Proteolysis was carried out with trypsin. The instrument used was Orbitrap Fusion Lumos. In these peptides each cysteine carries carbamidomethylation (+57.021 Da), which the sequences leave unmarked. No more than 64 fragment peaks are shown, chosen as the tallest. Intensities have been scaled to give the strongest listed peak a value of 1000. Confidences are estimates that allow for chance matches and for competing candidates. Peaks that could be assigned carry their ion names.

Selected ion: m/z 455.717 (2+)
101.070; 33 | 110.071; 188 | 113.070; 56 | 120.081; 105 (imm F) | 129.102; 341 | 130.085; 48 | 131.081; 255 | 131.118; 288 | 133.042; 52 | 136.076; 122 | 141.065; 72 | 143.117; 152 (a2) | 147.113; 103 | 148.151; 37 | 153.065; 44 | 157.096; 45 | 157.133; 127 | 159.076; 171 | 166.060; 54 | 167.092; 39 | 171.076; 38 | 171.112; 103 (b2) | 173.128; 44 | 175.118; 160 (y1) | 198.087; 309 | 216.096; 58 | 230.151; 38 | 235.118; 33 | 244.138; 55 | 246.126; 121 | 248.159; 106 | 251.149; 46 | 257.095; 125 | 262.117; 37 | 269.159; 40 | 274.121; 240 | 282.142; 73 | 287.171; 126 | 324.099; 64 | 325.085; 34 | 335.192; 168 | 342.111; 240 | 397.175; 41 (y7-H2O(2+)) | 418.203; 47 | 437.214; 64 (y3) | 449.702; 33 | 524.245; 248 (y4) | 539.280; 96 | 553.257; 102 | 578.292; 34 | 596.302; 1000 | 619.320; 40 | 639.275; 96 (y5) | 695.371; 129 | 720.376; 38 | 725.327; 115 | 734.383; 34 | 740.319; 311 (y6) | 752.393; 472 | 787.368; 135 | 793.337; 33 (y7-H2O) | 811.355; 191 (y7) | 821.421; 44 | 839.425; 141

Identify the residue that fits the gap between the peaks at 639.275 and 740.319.
The gap is 101.044, which matches threonine (T), residue mass 101.048.

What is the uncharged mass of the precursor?
The calculation (m/z − 1.00728) × 2 returns 909.419 Da.

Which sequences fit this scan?
VATDSFDR
Reliability: firm, 99%
Alternative assignments: n/a